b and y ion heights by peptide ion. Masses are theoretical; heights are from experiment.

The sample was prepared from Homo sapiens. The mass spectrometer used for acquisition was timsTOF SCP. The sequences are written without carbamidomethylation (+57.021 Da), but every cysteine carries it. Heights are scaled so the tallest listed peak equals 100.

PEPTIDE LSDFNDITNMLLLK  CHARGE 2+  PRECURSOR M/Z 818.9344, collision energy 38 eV
260.197 / 63 (y2)
316.150 / 82 (b3)
373.281 / 88 (y3)
463.219 / 90 (b4)
486.365 / 78 (y4)
577.262 / 97 (b5)
692.289 / 71 (b6)
731.448 / 57 (y6)
832.496 / 100 (y7)
945.580 / 73 (y8)
1060.607 / 25 (y9)
1151.504 / 50 (b10)
1174.650 / 61 (y10)
1321.718 / 42 (y11)
1490.756 / 63 (b13)

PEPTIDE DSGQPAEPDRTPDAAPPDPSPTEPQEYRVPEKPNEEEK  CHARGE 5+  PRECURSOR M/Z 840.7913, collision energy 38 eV
373.172 / 69 (y6++)
388.146 / 80 (b4)
556.236 / 47 (b6)
685.279 / 68 (b7)
719.316 / 86 (b14++)
745.336 / 57 (y6)
936.460 / 100 (y15++)
1002.474 / 70 (y8)
1051.505 / 80 (y17++)
1100.032 / 68 (y18++)
1249.588 / 72 (y21++)

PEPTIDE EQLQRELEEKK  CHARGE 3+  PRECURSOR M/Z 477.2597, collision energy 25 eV
275.208 / 70 (y2)
466.264 / 45 (y7++)
530.293 / 88 (y8++)
533.293 / 43 (y4)
586.835 / 97 (y9++)
642.333 / 100 (b10++)
646.377 / 64 (y5)
650.865 / 77 (y10++)
775.420 / 45 (y6)
784.395 / 22 (b6)

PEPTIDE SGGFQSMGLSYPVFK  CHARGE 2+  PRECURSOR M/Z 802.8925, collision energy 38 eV
294.181 / 31 (y2)
349.151 / 20 (b4)
393.250 / 53 (y3)
477.209 / 35 (b5)
490.302 / 100 (y4)
564.241 / 44 (b6)
653.366 / 27 (y5)
695.282 / 32 (b7)
740.398 / 28 (y6)
752.303 / 16 (b8)
853.482 / 16 (y7)
865.387 / 36 (b9)
910.503 / 44 (y8)
952.419 / 38 (b10)
1041.544 / 33 (y9)
1128.576 / 8 (y10)
1256.634 / 22 (y11)

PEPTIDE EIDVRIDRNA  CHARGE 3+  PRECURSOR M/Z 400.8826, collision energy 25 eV
360.199 / 32 (y3)
372.709 / 26 (y6++)
422.243 / 42 (y7++)
475.226 / 23 (y4)
479.757 / 100 (y8++)
536.299 / 25 (y9++)
588.310 / 45 (y5)

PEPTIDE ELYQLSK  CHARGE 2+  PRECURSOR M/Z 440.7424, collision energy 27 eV
234.145 / 93 (y2)
347.229 / 100 (y3)
475.287 / 97 (y4)
638.351 / 80 (y5)
647.340 / 75 (b5)
751.435 / 67 (y6)

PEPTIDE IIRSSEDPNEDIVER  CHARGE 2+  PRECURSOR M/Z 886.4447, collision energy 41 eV
383.277 / 98 (b3)
516.314 / 25 (y4)
631.341 / 79 (y5)
801.410 / 100 (b7)
971.479 / 84 (y8)
1141.548 / 10 (b10)
1256.575 / 64 (b11)

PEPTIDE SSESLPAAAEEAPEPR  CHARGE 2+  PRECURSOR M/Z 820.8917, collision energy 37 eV
272.172 / 70 (y2)
304.114 / 50 (b3)
391.146 / 80 (b4)
498.267 / 60 (y4)
504.230 / 100 (b5)
569.304 / 43 (y5)
601.283 / 30 (b6)
672.320 / 54 (b7)
698.347 / 42 (y6)
743.357 / 48 (b8)
814.394 / 74 (b9)
827.389 / 62 (y7)
898.427 / 62 (y8)
943.437 / 26 (b10)
969.464 / 7 (y9)
1040.501 / 28 (y10)
1137.553 / 68 (y11)
1250.638 / 36 (y12)

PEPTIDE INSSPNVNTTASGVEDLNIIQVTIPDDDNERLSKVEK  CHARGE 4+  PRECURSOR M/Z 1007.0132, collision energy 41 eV
375.224 / 55 (y3)
402.198 / 100 (b4)
613.294 / 55 (b6)
712.362 / 52 (b7)
829.423 / 69 (y14++)
879.947 / 53 (y15++)
929.481 / 53 (y16++)
993.511 / 53 (y17++)
1050.053 / 62 (y18++)
1342.193 / 5 (y23++)

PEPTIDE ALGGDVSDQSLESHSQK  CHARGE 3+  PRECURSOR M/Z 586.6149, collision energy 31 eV
242.150 / 26 (b3)
299.171 / 30 (b4)
362.203 / 56 (y3)
414.198 / 19 (b5)
499.262 / 52 (y4)
513.267 / 4 (b6)
522.259 / 43 (y9++)
579.773 / 58 (y10++)
586.294 / 49 (y5)
600.299 / 22 (b7)
623.289 / 52 (y11++)
672.823 / 38 (y12++)
715.326 / 42 (b8)
715.337 / 62 (y6)
730.337 / 41 (y13++)
758.847 / 25 (y14++)
787.358 / 100 (y15++)
828.421 / 41 (y7)
843.384 / 17 (b9)
843.900 / 42 (y16++)
915.453 / 15 (y8)
1043.500 / 15 (b11)
1043.512 / 15 (y9)
1158.539 / 23 (y10)
1245.571 / 18 (y11)

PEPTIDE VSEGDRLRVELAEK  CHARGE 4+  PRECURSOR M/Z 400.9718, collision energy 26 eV
276.155 / 82 (y2)
347.193 / 54 (y3)
422.748 / 88 (y7++)
457.246 / 41 (b8++)
460.277 / 65 (y4)
479.290 / 70 (y8++)
557.341 / 54 (y9++)
571.302 / 100 (b10++)
589.319 / 58 (y5)
643.365 / 79 (y11++)
644.300 / 31 (b6)
688.388 / 26 (y6)
707.886 / 82 (y12++)
844.489 / 6 (y7)

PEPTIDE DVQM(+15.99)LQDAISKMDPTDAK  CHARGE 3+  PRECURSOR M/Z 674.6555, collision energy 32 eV
490.197 / 44 (b4)
531.277 / 73 (y5)
553.282 / 57 (y10++)
603.281 / 100 (b5)
646.304 / 35 (y6)
646.314 / 69 (y12++)
710.343 / 51 (y13++)
766.885 / 80 (y14++)
840.403 / 64 (y15++)
904.432 / 79 (y16++)
905.440 / 26 (y8)
992.472 / 44 (y9)